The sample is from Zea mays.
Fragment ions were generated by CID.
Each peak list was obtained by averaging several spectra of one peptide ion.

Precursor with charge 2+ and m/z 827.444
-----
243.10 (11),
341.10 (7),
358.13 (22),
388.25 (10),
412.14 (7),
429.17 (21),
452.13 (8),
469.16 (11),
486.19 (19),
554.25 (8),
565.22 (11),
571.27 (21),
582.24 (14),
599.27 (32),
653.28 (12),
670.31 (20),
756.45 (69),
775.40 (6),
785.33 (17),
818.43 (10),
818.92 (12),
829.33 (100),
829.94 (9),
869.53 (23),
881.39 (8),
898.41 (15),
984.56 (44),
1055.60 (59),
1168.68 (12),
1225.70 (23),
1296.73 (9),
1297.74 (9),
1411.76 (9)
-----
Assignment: NQDAGLADLPATVAAVK
Reliability: confident, 99%
Modifications: none
Chemical formula: C71H120N20O25
Monoisotopic mass: 1652.8733 Da
Bond coverage: 9 of 16
Organism: Zea mays
Residues the ladder does not order: N1-Q2, P10-V13, A14-K17
Peak identities:
* 243.10 = b2
* 341.10 = b3-NH3
* 358.13 = b3
* 388.25 = y4
* 412.14 = b4-NH3
* 429.17 = b4
* 469.16 = b5-NH3
* 486.19 = b5
* 571.27 = a6
* 582.24 = b6-NH3
* 599.27 = b6
* 653.28 = b7-NH3
* 670.31 = b7
* 756.45 = y8
* 785.33 = b8
* 818.43 = parent-H2O 2+
* 818.92 = parent-NH3 2+
* 869.53 = y9
* 881.39 = b9-NH3
* 898.41 = b9
* 984.56 = y10
* 1055.60 = y11
* 1168.68 = y12
* 1225.70 = y13
* 1296.73 = y14
* 1297.74 = y14 13C
* 1411.76 = y15